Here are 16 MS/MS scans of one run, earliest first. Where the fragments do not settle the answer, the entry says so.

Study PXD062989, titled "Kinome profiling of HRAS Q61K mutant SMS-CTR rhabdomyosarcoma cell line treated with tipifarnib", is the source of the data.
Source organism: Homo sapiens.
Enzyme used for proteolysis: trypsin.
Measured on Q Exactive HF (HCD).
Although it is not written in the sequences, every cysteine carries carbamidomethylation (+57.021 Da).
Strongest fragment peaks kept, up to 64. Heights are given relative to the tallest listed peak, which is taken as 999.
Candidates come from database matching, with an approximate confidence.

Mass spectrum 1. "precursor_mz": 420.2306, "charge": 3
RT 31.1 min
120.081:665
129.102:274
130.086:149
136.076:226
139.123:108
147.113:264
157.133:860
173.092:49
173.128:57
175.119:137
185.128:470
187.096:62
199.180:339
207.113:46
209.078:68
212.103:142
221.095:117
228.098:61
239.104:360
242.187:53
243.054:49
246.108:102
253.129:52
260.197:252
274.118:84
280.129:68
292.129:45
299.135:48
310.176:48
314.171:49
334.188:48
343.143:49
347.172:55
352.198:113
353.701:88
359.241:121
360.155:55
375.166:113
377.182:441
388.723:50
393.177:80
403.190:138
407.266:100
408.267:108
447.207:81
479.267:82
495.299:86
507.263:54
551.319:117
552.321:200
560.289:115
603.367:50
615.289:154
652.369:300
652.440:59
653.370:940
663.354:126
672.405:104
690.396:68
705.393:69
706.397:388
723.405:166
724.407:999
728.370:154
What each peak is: no assignments
Proposed sequence: unknown

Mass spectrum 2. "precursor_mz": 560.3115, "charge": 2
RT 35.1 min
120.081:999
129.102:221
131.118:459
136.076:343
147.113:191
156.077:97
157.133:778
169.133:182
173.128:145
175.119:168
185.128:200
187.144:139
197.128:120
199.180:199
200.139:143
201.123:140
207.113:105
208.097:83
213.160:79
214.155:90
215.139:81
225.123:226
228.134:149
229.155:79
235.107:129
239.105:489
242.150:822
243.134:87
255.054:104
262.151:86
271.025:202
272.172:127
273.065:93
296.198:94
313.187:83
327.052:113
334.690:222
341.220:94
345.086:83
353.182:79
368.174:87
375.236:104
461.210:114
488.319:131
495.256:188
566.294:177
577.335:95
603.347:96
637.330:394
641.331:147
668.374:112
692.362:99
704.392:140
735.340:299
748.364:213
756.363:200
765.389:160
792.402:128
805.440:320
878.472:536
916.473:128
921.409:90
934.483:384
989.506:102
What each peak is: 147.113 -> y1+ +K, 495.256 -> y4+ +SNF, 566.294 -> y5+ +A, 637.330 -> y6+ +A, 765.389 -> y7+ +Q, 878.472 -> y8+ +L, 242.150 -> b2+ +LQ, 129.102 -> y1-H2O+, 748.364 -> y7-NH3+, 989.506 -> y9-NH3+, 225.123 -> b2-NH3+, 214.155 -> a2+, 313.187 -> int LQA, 120.081 -> imm(F)
Proposed sequence: LQLQAASNFK
Estimated confidence: 0.99

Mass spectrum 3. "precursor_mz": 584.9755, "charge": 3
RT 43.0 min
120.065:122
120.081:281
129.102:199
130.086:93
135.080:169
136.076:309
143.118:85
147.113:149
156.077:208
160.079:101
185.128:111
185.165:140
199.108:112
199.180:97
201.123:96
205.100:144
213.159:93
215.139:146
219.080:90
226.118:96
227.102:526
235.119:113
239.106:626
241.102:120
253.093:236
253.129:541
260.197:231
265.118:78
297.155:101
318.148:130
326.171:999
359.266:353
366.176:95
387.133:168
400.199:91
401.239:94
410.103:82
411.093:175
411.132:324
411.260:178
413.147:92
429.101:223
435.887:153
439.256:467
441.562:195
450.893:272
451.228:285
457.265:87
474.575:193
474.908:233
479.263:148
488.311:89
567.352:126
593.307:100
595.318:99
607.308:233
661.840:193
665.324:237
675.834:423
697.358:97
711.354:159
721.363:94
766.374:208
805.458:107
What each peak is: 120.065 -> y1+ +T, 253.093 -> b2+ +HD, 366.176 -> b3+ +L, 479.263 -> b4+ +I, 593.307 -> b5+ +N, 297.155 -> b5++, 721.363 -> b6+ +Q, 607.308 -> b10++, 675.834 -> b11++ +H, 711.354 -> b12++ +A, 201.123 -> y2-H2O+
Proposed sequence: HDLINQLQHNHALVT
Estimated confidence: 0.99

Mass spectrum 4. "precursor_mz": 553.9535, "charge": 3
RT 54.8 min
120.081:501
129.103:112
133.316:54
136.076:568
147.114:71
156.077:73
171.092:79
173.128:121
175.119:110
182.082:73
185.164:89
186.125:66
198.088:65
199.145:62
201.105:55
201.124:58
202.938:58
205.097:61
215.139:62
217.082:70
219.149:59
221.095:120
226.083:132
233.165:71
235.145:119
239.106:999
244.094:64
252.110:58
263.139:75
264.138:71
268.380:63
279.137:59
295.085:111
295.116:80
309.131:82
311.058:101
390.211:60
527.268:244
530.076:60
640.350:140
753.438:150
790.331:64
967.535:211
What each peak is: 175.119 -> y1+ +R, 390.211 -> y3+ +QS, 527.268 -> y4+ +H, 264.138 -> y4++, 640.350 -> y5+ +L, 753.438 -> y6+ +L, 967.535 -> y8+ +DV, 226.083 -> b2-NH3+, 790.331 -> b7-H2O+, 136.076 -> imm(Y)
Proposed sequence: QNYSSIDVLLHQSR
Estimated confidence: 0.90

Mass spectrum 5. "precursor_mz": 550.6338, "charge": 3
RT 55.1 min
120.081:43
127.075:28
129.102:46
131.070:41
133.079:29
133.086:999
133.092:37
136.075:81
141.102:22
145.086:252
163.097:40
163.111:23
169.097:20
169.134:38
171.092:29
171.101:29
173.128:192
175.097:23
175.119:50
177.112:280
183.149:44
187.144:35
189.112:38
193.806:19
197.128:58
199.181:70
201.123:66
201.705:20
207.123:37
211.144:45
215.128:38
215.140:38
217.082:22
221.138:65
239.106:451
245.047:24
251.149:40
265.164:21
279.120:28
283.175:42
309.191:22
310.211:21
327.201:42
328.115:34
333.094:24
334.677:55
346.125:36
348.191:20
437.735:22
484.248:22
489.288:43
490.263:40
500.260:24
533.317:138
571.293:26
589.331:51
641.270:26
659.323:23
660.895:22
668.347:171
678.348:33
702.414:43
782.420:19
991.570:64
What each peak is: 175.119 -> y1+ +R, 500.260 -> y4+ +STH, 571.293 -> y5+ +A, 668.347 -> y6+ +P, 334.677 -> y6++, 991.570 -> y9+ +PLL, 201.123 -> b2+ +TV, 659.323 -> b6+, 173.128 -> a2+
Proposed sequence: TVDETIPLLPASTHR
Estimated confidence: 0.75

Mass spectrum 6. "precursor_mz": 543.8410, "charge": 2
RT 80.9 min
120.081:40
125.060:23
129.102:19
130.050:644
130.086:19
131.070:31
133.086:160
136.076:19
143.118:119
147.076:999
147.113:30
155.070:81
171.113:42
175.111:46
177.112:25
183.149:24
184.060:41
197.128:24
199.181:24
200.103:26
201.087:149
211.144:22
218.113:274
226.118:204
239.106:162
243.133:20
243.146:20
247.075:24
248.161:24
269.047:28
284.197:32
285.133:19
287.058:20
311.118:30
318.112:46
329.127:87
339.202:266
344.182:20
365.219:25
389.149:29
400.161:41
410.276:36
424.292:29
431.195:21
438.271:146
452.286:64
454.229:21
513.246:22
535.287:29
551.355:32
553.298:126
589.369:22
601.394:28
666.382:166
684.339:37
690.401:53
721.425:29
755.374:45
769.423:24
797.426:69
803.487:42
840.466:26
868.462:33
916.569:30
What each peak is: 147.113 -> y1+ +K, 248.161 -> y2+ +T, 690.401 -> y6+, 803.487 -> y7+ +L, 916.569 -> y8+ +L, 171.113 -> b2+ +GI, 284.197 -> b3+ +L, 129.102 -> y1-H2O+, 130.086 -> y1-NH3+, 143.118 -> a2+
Proposed sequence: GILLTELVTK
Estimated confidence: 0.75

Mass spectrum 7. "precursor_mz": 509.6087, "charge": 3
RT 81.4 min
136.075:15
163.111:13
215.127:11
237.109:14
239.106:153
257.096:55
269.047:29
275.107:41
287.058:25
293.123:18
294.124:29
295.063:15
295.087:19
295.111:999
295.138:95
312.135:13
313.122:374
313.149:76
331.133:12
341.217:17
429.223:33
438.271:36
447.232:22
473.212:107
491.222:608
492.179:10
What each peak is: 341.217 -> y3+ +PPK, 438.271 -> y4+ +P, 136.075 -> imm(Y)
Proposed sequence: ELLDYIVNEPPPK
Estimated confidence: 0.40

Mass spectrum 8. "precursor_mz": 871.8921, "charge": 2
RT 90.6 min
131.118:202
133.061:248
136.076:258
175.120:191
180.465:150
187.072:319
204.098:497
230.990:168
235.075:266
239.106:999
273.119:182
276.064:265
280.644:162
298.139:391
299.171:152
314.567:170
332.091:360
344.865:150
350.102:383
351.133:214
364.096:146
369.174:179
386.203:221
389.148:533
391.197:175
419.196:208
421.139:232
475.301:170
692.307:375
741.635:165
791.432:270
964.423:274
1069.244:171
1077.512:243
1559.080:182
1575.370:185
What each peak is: 133.061 -> y1+ +N, 204.098 -> y2+ +A, 351.133 -> y3+ +M[Oxidation], 389.148 -> b3+ +LCD, 692.307 -> b6+ +FGV, 964.423 -> b9+ +SGQ, 1077.512 -> b10+ +L, 187.072 -> y2-NH3+, 421.139 -> y4-NH3+, 273.119 -> int SGQ, 299.171 -> int GQL, 332.091 -> int DSM[Oxidation]-H2O, 350.102 -> int DSM[Oxidation], 386.203 -> int SGQL, 391.197 -> int FGVS, 419.196 -> int DFGV
Proposed sequence: LCDFGVSGQLIDSM[Oxidation]AN
Estimated confidence: 0.90

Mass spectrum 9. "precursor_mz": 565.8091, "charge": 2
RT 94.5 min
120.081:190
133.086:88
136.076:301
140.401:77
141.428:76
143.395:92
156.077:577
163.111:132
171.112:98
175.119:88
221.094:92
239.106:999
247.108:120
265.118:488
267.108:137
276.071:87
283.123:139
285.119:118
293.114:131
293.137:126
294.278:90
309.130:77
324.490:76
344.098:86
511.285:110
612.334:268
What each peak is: 156.077 -> y1+ +H, 285.119 -> y2+ +E, 511.285 -> y4+ +LL, 612.334 -> y5+ +T, 293.114 -> b2+ +EY, 267.108 -> y2-H2O+, 265.118 -> a2+, 136.076 -> imm(Y)
Proposed sequence: EYLITLLEH
Estimated confidence: 0.99

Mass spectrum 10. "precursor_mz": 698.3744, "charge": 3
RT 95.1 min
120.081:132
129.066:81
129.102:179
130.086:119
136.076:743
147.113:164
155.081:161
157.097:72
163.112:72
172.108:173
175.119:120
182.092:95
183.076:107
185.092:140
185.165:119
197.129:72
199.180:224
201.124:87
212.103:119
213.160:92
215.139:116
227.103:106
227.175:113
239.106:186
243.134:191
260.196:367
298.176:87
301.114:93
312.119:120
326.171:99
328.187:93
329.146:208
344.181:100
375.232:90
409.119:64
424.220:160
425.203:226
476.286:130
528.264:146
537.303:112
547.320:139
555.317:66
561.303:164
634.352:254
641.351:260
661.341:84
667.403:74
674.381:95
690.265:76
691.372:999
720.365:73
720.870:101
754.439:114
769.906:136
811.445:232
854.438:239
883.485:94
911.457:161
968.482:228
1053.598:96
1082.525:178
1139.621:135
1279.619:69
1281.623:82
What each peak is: 147.113 -> y1+ +K, 260.196 -> y2+ +L, 561.303 -> y4+ +WD, 674.381 -> y5+ +I, 811.445 -> y6+ +H, 1139.621 -> y10+, 634.352 -> y11++ +Q, 720.365 -> y13++ +GD, 769.906 -> y14++ +V, 329.146 -> b3+ +QAE, 555.317 -> b5+ +LI, 129.102 -> y1-H2O+, 130.086 -> y1-NH3+, 182.092 -> b2-H2O+, 183.076 -> b2-NH3+, 312.119 -> b3-NH3+, 424.220 -> b4-H2O+, 425.203 -> b4-NH3+, 537.303 -> b5-H2O+, 172.108 -> a2+, 301.114 -> int GDQ, 720.870 -> y13++ 13C
Proposed sequence: QAELIVGDQSGAIHIWDLK
Estimated confidence: 0.99

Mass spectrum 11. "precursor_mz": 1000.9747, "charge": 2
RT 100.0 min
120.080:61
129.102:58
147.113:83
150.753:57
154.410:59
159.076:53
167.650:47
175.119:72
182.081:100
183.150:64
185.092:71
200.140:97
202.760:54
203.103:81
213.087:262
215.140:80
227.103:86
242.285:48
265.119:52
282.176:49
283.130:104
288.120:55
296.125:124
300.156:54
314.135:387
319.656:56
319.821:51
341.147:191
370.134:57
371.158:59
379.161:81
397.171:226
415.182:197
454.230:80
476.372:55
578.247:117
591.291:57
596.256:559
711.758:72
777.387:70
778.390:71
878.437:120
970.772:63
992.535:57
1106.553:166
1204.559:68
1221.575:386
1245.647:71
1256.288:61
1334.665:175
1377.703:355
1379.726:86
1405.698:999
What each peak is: 182.081 -> y1+ +Y, 283.130 -> y2+ +T, 596.256 -> y5+ +PDT, 591.291 -> b5+, 777.387 -> b7+ +SV, 878.437 -> b8+ +T, 1106.553 -> b10+ +LD, 1221.575 -> b11+ +D, 1334.665 -> b12+ +L, 1405.698 -> b13+ +A, 265.119 -> y2-H2O+, 578.247 -> y5-H2O+, 1204.559 -> b11-NH3+, 1377.703 -> a13+, 185.092 -> int PD-CO, 203.103 -> int TT, 213.087 -> int PD, 215.140 -> int TL, 288.120 -> int TEG, 296.125 -> int PDT-H2O, 300.156 -> int DLA, 314.135 -> int PDT, 415.182 -> int DDLA, 120.080 -> imm(F), 778.390 -> b7+ 13C
Proposed sequence: RTEGFSVTLDDLAPDTTY
Estimated confidence: 0.99

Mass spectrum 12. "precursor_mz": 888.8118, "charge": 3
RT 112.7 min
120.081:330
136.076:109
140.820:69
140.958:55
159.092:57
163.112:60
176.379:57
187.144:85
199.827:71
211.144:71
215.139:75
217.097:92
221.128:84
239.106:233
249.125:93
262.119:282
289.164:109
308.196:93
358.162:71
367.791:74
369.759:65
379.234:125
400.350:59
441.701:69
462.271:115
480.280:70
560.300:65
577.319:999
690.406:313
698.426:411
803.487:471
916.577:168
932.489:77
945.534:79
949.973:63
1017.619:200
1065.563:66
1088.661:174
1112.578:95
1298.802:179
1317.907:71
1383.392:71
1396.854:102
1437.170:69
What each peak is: 577.319 -> y5+, 289.164 -> y5++, 690.406 -> y6+ +I, 803.487 -> y7+ +L, 916.577 -> y8+ +I, 1017.619 -> y9+ +T, 1088.661 -> y10+ +A, 1298.802 -> y12+ +PL, 698.426 -> y13++ +P, 262.119 -> b2+ +FN, 560.300 -> y5-NH3+, 187.144 -> int TI-CO, 211.144 -> int PL, 215.139 -> int TI, 221.128 -> int FT-CO, 249.125 -> int FT, 308.196 -> int PPL, 379.234 -> int PPLA, 480.280 -> int PPLAT, 120.081 -> imm(F)
Proposed sequence: FNFTTQELSSNPPLATILIPPHAR
Estimated confidence: 0.90

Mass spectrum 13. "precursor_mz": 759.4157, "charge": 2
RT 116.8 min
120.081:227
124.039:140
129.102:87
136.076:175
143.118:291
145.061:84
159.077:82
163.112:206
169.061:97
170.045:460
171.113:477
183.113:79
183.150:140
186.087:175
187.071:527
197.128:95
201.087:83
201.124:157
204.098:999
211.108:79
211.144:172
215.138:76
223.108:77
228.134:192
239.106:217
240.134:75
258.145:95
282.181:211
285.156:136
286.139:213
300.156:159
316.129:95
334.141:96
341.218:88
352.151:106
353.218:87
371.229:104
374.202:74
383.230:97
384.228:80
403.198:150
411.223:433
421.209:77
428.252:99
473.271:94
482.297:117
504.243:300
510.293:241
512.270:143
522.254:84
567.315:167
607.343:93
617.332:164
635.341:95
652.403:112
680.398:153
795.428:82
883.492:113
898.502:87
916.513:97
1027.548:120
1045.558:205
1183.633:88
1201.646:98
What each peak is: 204.098 -> y2+ +NA, 374.202 -> y4+ +GL, 473.271 -> y5+ +V, 883.492 -> y9+, 171.113 -> b2+ +LG, 371.229 -> b4+ +LS, 635.341 -> b6+ +YT, 916.513 -> b9+ +PLA, 1045.558 -> b10+ +E, 1201.646 -> b12+ +VG, 186.087 -> y2-H2O+, 187.071 -> y2-NH3+, 300.156 -> y3-NH3+, 353.218 -> b4-H2O+, 617.332 -> b6-H2O+, 898.502 -> b9-H2O+, 1027.548 -> b10-H2O+, 1183.633 -> b12-H2O+, 143.118 -> a2+, 607.343 -> a6+, 240.134 -> int GLS-H2O, 258.145 -> int GLS, 282.181 -> int PLA, 285.156 -> int GLN, 286.139 -> int EVG, 334.141 -> int SYT-H2O, 352.151 -> int SYT, 383.230 -> int TPLA, 411.223 -> int PLAE, 421.209 -> int GLSY, 510.293 -> int PLAEV, 567.315 -> int PLAEVG, 136.076 -> imm(Y)
Proposed sequence: LGLSYTPLAEVGLNA
Estimated confidence: 0.99

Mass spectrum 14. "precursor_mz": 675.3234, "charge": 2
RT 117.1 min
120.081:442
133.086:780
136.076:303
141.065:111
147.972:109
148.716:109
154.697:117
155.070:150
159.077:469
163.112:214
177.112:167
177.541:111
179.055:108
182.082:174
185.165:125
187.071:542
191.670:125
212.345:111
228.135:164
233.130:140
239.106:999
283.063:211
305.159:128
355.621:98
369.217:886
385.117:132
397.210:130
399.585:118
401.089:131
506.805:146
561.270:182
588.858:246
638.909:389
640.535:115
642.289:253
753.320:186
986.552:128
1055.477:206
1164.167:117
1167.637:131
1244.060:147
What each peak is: 182.082 -> y1+ +Y, 561.270 -> y4+ +HEI, 187.071 -> b2+ +DA, 1055.477 -> b9+, 159.077 -> a2+, 120.081 -> imm(F), 136.076 -> imm(Y)
Proposed sequence: DAVQDFLHEIY
Estimated confidence: 0.60

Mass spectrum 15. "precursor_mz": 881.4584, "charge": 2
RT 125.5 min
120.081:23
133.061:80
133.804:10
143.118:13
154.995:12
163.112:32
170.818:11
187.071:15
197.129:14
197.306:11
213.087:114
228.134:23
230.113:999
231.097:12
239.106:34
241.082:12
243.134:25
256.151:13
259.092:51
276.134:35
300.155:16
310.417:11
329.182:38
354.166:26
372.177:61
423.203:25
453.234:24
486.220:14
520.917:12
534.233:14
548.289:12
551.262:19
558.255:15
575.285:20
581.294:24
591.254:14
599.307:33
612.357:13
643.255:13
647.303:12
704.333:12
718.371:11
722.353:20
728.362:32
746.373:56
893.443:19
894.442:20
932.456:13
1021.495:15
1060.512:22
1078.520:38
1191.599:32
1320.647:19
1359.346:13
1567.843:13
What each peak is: 133.061 -> y1+ +N, 230.113 -> y2+ +P, 329.182 -> y3+ +V, 259.092 -> b2+ +EE, 372.177 -> b3+ +I, 599.307 -> b5+ +VQ, 746.373 -> b6+ +F, 893.443 -> b7+ +F, 1021.495 -> b8+ +Q, 1078.520 -> b9+ +G, 1191.599 -> b10+ +L, 1320.647 -> b11+ +E, 213.087 -> y2-NH3+, 241.082 -> b2-H2O+, 354.166 -> b3-H2O+, 453.234 -> b4-H2O+, 581.294 -> b5-H2O+, 728.362 -> b6-H2O+, 1060.512 -> b9-H2O+, 231.097 -> a2+, 197.129 -> int VP, 228.134 -> int VQ, 243.134 -> int EI, 276.134 -> int QF, 300.155 -> int GLE, 423.203 -> int QFF, 551.262 -> int QFFQ, 120.081 -> imm(F), 894.442 -> b7+ 13C
Proposed sequence: EEIVQFFQGLEIVPN
Estimated confidence: 0.99

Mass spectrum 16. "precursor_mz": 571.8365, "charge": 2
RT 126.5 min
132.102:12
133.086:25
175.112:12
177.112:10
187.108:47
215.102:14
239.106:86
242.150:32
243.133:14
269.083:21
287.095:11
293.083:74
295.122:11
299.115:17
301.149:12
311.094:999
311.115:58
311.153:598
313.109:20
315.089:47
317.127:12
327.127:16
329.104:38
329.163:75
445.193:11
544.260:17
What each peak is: 132.102 -> y1+ +L, 215.102 -> b2+ +DV, 445.193 -> b4+ +TE, 544.260 -> b5+ +V, 242.150 -> y2-H2O+, 243.133 -> y2-NH3+, 187.108 -> a2+
Proposed sequence: DVTEVLILQL
Estimated confidence: 0.80